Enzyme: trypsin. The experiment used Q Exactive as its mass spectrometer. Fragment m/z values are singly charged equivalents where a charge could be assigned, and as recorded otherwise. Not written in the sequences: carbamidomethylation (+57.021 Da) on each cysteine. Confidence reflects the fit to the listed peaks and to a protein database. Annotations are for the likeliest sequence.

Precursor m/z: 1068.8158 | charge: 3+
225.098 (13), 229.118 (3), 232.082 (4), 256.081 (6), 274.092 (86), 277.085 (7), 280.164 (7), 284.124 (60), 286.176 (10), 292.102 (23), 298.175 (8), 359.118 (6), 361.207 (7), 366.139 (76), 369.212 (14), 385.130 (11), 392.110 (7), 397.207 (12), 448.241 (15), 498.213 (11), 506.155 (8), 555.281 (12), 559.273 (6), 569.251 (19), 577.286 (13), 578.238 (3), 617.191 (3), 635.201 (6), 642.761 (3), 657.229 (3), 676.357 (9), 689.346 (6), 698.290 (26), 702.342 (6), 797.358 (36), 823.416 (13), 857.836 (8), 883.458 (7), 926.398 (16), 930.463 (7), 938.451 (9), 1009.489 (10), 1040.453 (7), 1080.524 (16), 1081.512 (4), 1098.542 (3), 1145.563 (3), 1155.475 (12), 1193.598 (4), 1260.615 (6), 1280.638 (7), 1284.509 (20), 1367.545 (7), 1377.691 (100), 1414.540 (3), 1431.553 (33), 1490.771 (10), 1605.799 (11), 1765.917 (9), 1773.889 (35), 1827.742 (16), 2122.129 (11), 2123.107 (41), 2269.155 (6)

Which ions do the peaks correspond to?
361.207	y3+ +KDV
448.241	y4+ +S
577.286	y5+ +E
676.357	y6+ +V
823.416	y7+ +F
938.451	y8+ +D
1009.489	y9+ +A
1080.524	y10+ +A
1193.598	y11+ +L
1280.638	y12+ +S
1377.691	y13+ +P
689.346	y13++
1490.771	y14+ +L
1605.799	y15+ +D
1773.889	y17+ +PA
225.098	b2+ +SH
385.130	b3+ +C
498.213	b4+ +I
569.251	b5+ +A
698.290	b6+ +E
797.358	b7+ +V
926.398	b8+ +E
1040.453	b9+ +N
1155.475	b10+ +D
578.238	b10++
1284.509	b11+ +E
642.761	b11++
1431.553	b12+ +M(+15.99)
857.836	b15++ +PAD
1827.742	b16+ +L
559.273	y5-H2O+
1367.545	b12-CH4SO+
1414.540	b12-NH3+
229.118	internal EV
277.085	internal EM(+15.99)
280.164	internal LPS-H2O
284.124	internal PAD
298.175	internal LPS
359.118	internal END
369.212	internal PSLA
392.110	internal DEM(+15.99)
397.207	internal PADL
506.155	internal NDEM(+15.99)

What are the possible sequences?
  SHCIAEVENDEM(+15.99)PADLPSLAADFVESKDV, probability 0.99

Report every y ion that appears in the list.
y3, y4, y5, y6, y7, y8, y9, y10, y11, y12, y13, y14, y15 and y17.

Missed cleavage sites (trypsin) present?
1, C-terminal to K27.

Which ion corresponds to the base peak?
Ion y13+ is the peak at m/z 1377.691: the last 13 residues (PSLAADFVESKDV), charge 1+.

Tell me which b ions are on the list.
b2, b3, b4, b5, b6, b7, b8, b9, b10, b11, b12, b15 and b16.